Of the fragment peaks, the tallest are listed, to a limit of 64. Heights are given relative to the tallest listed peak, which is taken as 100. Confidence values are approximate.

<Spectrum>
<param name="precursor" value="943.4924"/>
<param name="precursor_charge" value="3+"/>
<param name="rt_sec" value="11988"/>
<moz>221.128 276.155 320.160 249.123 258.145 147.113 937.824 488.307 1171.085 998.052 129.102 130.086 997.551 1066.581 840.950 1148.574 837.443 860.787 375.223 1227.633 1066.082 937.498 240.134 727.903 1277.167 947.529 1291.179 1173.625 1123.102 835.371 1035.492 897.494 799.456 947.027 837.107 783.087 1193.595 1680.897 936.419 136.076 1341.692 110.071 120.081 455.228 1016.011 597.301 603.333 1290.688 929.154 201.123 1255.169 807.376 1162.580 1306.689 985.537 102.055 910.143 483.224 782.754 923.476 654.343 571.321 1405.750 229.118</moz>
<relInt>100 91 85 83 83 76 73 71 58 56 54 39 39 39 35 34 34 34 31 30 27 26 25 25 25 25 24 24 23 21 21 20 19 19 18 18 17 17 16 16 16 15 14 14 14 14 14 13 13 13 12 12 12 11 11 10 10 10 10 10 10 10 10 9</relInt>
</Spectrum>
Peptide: TFAYTNHTVLPEALERWPVDLVEK (confident)
Modifications: none; Mass error: +0.3 ppm; Matched intensity: 88%; From protein: Glycogen phosphorylase, liver form (PYGL, P06737); Species: Homo sapiens; Neutral mass: 2827.455 Da; Stretches of unproven order: T1-F2, P11-E12, A13-E15, P18-V19
Fragment matches: 102.055 = imm. E; 110.071 = imm. H; 120.081 = imm. F; 129.102 = y1-H2O; 130.086 = y1-NH3; 136.076 = imm. Y; 147.113 = y1; 201.123 = internal TV; 221.128 = a2; 229.118 = internal DL; 249.123 = b2; 258.145 = y2-H2O; 276.155 = y2; 320.160 = b3; 375.223 = y3; 455.228 = a4; 483.224 = b4; 488.307 = y4; 571.321 = y9++; 603.333 = y5; 727.903 = y12++; 799.456 = y7; 807.376 = a7; 835.371 = b7; 837.107 = y21+++; 837.443 = y21+++ iso1; 840.950 = y14++; 860.787 = y22+++; 897.494 = y15++; 936.419 = b8; 937.824 = precursor-NH3+++; 947.027 = y16++; 947.529 = y16++ iso1; 985.537 = y8; 997.551 = y17++; 998.052 = y17++ iso1; 1035.492 = b9; 1066.082 = y18++; 1066.581 = y18++ iso1; 1123.102 = y19++; 1148.574 = b10; 1162.580 = b20-NH3++; 1171.085 = b20++; 1173.625 = y20++; 1227.633 = b21++; 1255.169 = y21++; 1277.167 = b22++; 1341.692 = b23++; 1680.897 = y14

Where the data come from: The specimen is from Homo sapiens. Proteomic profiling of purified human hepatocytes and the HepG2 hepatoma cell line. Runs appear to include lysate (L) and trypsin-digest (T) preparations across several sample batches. Recorded for this sample: method: Q Exactive, LC-MS/MS. Digestion: trypsin. Dissociation method: HCD.